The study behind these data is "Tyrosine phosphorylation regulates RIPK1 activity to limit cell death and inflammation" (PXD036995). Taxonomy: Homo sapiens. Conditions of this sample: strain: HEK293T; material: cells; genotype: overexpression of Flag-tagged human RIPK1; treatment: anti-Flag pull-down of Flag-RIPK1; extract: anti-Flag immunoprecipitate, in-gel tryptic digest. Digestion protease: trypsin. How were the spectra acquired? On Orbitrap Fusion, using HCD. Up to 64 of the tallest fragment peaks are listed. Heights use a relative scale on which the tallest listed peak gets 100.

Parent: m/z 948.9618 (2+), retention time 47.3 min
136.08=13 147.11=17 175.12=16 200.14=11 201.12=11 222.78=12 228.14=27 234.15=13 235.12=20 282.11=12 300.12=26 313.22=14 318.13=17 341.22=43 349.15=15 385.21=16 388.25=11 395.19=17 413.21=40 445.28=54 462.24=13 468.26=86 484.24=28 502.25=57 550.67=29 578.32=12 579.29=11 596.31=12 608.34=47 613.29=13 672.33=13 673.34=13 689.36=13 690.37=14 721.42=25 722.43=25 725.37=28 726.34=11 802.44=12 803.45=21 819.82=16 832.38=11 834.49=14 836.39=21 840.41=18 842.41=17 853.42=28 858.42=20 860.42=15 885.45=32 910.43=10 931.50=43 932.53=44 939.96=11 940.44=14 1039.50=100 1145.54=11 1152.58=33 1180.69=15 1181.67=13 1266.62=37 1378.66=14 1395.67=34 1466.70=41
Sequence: ETSLAENIWQEQPHSK
Match confidence: 0.99
Modifications: none | Formula: C82H125N23O29 | Theoretical neutral mass: 1895.9014 Da | Precursor mass error: +4.1 ppm | Backbone bonds with an ion: 12 of 15 | Source protein: Mitotic checkpoint serine/threonine-protein kinase BUB1 beta (BUB1B, O60566) | Location: 507-522 | Observed mass: 1895.909 Da | Order not fixed by the main ion series: E1-S3, P13-H14
Marked peaks:
y1 147.11
NI-CO internal 200.14
SL internal 201.12
NI internal 228.14
y2 234.15
PH internal 235.12
b3-H2O 300.12
b3 318.13
b4-H2O 413.21
y4 468.26
b5-H2O 484.24
b5 502.25
y5-NH3 579.29
y5 596.31
b6-H2O 613.29
y6 725.37
b14++ 832.38
y7-NH3 836.39
b8-H2O 840.41
y7 853.42
b8 858.42
p-H2O++ 939.96
p-NH3++ 940.44
y8 1039.50
y9 1152.58
y10 1266.62
y11-NH3 1378.66
y11 1395.67
y12 1466.70